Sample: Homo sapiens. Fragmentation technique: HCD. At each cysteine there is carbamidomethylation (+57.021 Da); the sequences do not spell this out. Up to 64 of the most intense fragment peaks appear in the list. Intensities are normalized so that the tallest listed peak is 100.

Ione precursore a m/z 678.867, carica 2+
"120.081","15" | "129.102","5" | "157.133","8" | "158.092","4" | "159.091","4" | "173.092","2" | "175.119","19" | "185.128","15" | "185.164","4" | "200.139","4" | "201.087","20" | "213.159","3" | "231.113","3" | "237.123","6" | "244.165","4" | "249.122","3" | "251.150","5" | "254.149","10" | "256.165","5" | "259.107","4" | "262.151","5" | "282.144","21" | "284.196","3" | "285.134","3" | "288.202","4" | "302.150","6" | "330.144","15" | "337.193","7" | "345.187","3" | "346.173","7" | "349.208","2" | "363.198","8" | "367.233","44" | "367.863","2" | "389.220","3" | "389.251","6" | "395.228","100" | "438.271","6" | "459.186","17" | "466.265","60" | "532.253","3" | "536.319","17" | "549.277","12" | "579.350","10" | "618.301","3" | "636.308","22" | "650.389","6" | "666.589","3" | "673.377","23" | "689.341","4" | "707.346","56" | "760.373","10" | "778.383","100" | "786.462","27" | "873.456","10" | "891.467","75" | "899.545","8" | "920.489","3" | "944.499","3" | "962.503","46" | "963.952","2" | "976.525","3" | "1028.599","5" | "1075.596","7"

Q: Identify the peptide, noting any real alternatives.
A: [-17.0265]-QAVLALAASWTSR, confident

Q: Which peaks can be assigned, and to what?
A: 157.133 LA-CO internal | 158.092 y1-NH3 | 159.091 W immonium | 175.119 y1 | 185.128 LA internal | 185.164 VL-CO internal | 213.159 VL internal | 254.149 a3 | 256.165 ALA internal | 262.151 y2 | 282.144 b3 | 284.196 AVL internal | 345.187 y3-H2O | 346.173 y3-NH3 | 363.198 y3 | 367.233 a4 | 395.228 b4 | 438.271 a5 | 466.265 b5 | 532.253 y4-NH3 | 549.277 y4 | 579.350 b6 | 618.301 y5-H2O | 636.308 y5 | 650.389 b7 | 689.341 y6-H2O | 707.346 y6 | 760.373 y7-H2O | 778.383 y7 | 873.456 y8-H2O | 891.467 y8 | 944.499 y9-H2O | 962.503 y9 | 976.525 b10-H2O | 1075.596 y10

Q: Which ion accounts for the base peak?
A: m/z 778.383 represents y7, namely the last 7 residues (AASWTSR), charge 1+.